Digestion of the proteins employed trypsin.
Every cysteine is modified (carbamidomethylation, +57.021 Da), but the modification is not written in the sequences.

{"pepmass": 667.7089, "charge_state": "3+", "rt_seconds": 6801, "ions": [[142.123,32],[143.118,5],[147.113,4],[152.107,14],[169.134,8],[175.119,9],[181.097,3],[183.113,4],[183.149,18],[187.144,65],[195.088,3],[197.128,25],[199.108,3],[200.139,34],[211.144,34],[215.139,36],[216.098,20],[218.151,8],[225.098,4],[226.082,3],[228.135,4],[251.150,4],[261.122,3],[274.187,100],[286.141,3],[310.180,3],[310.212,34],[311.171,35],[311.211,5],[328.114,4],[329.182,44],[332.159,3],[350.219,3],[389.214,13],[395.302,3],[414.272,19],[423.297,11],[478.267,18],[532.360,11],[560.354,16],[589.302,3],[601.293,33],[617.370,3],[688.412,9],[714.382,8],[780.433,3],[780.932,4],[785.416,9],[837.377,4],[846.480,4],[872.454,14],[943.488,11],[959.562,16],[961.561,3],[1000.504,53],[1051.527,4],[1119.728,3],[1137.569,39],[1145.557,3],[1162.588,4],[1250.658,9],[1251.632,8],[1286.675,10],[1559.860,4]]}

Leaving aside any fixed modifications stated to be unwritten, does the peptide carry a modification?
No modifications to list.

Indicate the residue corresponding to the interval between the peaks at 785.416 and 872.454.
Subtraction gives 87.038, which matches the residue mass of serine (S) (87.032).

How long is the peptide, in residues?
Residues: 19.

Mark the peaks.
* 274.187 = y2
* 187.144 = a2
* 1000.504 = y10
* 329.182 = b3
* 1137.569 = y11
* 215.139 = b2
* 311.171 = b3-H2O
* 310.212 = internal PLV
* 211.144 = internal IP
* 200.139 = internal NI-CO
* 601.293 = y5
* 197.128 = b2-H2O
* 216.098 = internal TN
* 183.149 = internal IP-CO
* 560.354 = internal PLVLH
* 872.454 = y8
* 389.214 = y3
* 943.488 = y9
* 423.297 = internal IPLV
* 1250.658 = y12
* 785.416 = y7
* 175.119 = y1
* 714.382 = y6
* 251.150 = internal LH
* 780.932 = y15++ M+1
* 328.114 = internal PDD
* 1559.860 = y15
* 228.135 = internal NI
* 195.088 = internal HG
* 350.219 = internal VLH
* 780.433 = y15++

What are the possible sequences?
LTNIPLVLHGASAIPDDVR [firm, 99%]

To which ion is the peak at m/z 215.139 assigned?
The ion observed at m/z 215.139 is b2. It represents the first 2 residues (LT), charge 1+.

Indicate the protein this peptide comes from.
Fructose-bisphosphate aldolase (fba, Q9ZMQ6, Helicobacter pylori), residues 202 to 220.